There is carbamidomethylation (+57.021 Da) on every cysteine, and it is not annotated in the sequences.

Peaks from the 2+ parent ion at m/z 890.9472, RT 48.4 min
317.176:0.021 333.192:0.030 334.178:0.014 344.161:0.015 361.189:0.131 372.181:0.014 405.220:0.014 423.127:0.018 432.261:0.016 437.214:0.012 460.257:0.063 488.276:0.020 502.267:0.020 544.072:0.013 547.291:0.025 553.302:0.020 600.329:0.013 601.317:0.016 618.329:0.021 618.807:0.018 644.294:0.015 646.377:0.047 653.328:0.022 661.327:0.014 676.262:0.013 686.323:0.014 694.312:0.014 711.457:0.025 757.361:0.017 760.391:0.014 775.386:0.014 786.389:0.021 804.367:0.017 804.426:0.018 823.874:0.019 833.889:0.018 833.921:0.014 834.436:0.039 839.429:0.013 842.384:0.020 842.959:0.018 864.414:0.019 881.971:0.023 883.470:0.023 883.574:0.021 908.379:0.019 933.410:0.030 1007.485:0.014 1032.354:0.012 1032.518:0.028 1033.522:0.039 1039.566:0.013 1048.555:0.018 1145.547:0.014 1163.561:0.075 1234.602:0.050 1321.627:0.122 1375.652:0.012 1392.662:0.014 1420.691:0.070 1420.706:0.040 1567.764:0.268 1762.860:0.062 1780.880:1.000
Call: NVFVSAMEQEKEIEK
Certainty: secure, 99%
Lower-ranked matches: none close
Modifications: none; Elemental formula: C77H125N19O27S; Theoretical neutral mass: 1779.8713 Da; Matched intensity: 70%; Bonds covered: 9 of 14; Neutral mass: 1779.880 Da; Residues whose order the peaks leave open: E8-E10, K11-E12, I13-K15
Fragment assignments:
646.377	y5
1032.518	y8
1163.561	y9
1234.602	y10
1321.627	y11
661.327	y11^2
1420.706	y12
1567.764	y13
833.921	y14^2
361.189	b3
460.257	b4
547.291	b5
618.329	b6
1392.662	b12
1145.547	y9-H2O
775.386	y13-H2O^2
344.161	b3-NH3
333.192	a3
432.261	a4
1780.880	precursor
334.178	int(FVS)
372.181	int(EIE)

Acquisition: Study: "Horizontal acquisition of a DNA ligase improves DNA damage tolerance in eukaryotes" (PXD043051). Organism: Adineta vaga. Sample conditions: material: whole animal soluble protein extract. The digesting enzyme was trypsin. Run on timsTOF Pro.